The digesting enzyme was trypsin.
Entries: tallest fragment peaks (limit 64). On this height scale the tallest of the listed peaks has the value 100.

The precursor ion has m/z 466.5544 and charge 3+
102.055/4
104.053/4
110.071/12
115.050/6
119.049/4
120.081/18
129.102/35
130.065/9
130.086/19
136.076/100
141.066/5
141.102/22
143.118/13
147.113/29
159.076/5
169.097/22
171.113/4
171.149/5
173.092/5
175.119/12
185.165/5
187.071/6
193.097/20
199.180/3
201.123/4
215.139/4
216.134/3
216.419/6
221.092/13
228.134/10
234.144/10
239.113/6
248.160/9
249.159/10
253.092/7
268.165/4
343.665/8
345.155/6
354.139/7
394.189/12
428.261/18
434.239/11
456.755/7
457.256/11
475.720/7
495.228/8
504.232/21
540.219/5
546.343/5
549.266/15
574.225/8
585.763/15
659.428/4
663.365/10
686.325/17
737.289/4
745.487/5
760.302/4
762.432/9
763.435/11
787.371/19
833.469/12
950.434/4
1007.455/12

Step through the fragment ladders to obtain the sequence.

The precursor m/z of 466.5544 at charge 3+ translates to a neutral mass of 1396.641 Da.

With water plus a proton (19.018) as the starting point, the y ladder from the C-terminus reads:
y1 147.113: +128.095 = K
y2 248.160: +101.047 = T
y3 434.239: +186.079 = W
y4 549.266: +115.027 = D
y5 686.325: +137.059 = H
y6 787.371: +101.046 = T
y7 950.434: +163.063 = Y
y8 1007.455: +57.021 = G
Gap between the last y ion and the whole peptide (MH+): 390.19 = an unassigned stretch

b series, reading in from the N-terminus, initial value a proton (1.007):
b? 115.050: +114.043 = a gap consistent with N, or G + G
b? 228.134: +113.084 = L/I

The complement of y 1007.455 lies 163.07 from b 228.134: Y

That gives [gap 114.043]LYGYTHDWTK; these steps do not settle the rest. L = Leu or Ile.

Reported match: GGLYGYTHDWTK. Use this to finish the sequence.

GG accounts for the 114.043 gap (calc. 114.043).
Peptide mass: 1396.641 Da (calculated).

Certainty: 0.99
Fragment assignments:
147.113 y1
248.160 y2
434.239 y3
549.266 y4
686.325 y5
343.665 y5^2
787.371 y6
394.189 y6^2
950.434 y7
475.720 y7^2
1007.455 y8
504.232 y8^2
585.763 y9^2
115.050 b2
228.134 b3
129.102 y1-H2O
130.086 y1-NH3
495.228 y8-H2O^2
143.118 GL-CO internal
171.113 GL internal
193.097 YG-CO internal
221.092 YG internal
239.113 TH internal
253.092 HD internal
354.139 THD internal
540.219 THDW internal
110.071 Imm-H
136.076 Imm-Y